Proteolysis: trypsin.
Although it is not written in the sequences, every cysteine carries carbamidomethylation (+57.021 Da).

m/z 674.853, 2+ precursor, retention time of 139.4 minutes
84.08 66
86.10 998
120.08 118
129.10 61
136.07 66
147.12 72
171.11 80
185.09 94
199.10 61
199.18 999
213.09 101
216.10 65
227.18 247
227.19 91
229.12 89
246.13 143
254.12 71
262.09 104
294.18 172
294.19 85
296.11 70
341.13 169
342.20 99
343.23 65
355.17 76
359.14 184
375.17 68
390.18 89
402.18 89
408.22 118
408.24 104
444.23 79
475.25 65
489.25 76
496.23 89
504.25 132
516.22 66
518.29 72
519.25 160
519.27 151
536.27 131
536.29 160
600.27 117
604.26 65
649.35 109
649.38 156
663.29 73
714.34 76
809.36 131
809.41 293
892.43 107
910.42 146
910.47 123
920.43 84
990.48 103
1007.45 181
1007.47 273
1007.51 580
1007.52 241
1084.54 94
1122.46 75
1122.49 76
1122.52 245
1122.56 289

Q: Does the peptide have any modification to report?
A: None to report.

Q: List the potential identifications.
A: ILDPTCLQNFK
Probability: 0.99
Other candidates: none

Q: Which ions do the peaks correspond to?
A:
- 84.08: Imm-K-NH3
- 86.10: Imm-L/I
- 120.08: Imm-F
- 129.10: y1-H2O
- 147.12: y1
- 185.09: int DP-CO
- 199.18: a2
- 213.09: int DP
- 227.18: b2
- 229.12: int LD
- 262.09: int TC
- 294.18: y2
- 341.13: int PTC-H2O
- 342.20: b3
- 359.14: int PTC
- 375.17: int TCL
- 390.18: int QNF
- 402.18: int CLQ
- 408.22: y3
- 504.25: y8++
- 516.22: int CLQN
- 519.25: y4-NH3
- 536.29: y4
- 649.38: y5
- 809.41: y6
- 892.43: y7-H2O
- 910.47: y7
- 990.48: y8-NH3
- 1007.51: y8
- 1122.52: y9

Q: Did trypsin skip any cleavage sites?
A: Missed cleavages: none.

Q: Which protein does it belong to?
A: Glutathione S-transferase (gstm1.S, Q7SZ23), residues 169 to 179; it is shared, with other genes numbering 1.

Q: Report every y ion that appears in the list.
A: y1, y2, y3, y4, y5, y6, y7, y8 and y9.